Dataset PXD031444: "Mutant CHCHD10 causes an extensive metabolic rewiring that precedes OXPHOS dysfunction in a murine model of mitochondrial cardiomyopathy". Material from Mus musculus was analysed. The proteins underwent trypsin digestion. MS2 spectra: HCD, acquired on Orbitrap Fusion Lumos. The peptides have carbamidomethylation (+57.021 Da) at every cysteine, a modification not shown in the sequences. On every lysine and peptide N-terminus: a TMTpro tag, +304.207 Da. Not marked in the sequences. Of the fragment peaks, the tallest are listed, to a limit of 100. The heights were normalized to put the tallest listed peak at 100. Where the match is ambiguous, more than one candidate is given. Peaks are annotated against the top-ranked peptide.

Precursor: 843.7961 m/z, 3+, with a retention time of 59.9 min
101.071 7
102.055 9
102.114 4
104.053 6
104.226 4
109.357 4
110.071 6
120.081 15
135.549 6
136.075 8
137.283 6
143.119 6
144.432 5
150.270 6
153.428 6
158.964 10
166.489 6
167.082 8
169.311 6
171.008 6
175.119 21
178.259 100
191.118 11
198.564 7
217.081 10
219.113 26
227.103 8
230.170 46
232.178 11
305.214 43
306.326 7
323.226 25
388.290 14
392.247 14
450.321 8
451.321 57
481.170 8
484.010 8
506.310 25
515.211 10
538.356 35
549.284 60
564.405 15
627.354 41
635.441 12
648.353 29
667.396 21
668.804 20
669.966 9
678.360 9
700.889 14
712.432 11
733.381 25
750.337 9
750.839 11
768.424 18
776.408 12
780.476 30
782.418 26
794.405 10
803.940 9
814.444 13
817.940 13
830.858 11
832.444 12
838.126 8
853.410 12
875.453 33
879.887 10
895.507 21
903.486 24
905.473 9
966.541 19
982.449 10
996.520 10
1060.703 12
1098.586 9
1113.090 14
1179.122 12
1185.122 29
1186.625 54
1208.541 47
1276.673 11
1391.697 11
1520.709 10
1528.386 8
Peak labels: 451.321 [y1], 305.214 [cleaved tag], 627.354 [b6²⁺], 538.356 [y2], 875.453 [b10²⁺], 780.476 [y4], 782.418 [b8²⁺], 895.507 [y5], 667.396 [y3], 966.541 [y6], 120.081 [immonium F], 700.889 [b7²⁺], 392.247 [b1], 817.940 [b9²⁺], 1276.673 [y8], 1391.697 [y9], 996.520 [b12²⁺], 102.055 [immonium E], 136.075 [immonium Y], 838.126 [precursor-NH3³⁺], 101.071 [immonium Q]
Peptide: SQEGKDFYADLESK (prob. 99%)
Modified residues: only the fixed ones | Elemental formula: C94[13C]21H180N20[15N]6O36 | Calculated mass: 2528.3580 Da | Mass error: +3.3 ppm | Matched intensity: 31% | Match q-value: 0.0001 | Precursor neutral mass: 2528.366 Da | Order taken from the database: Q2-K5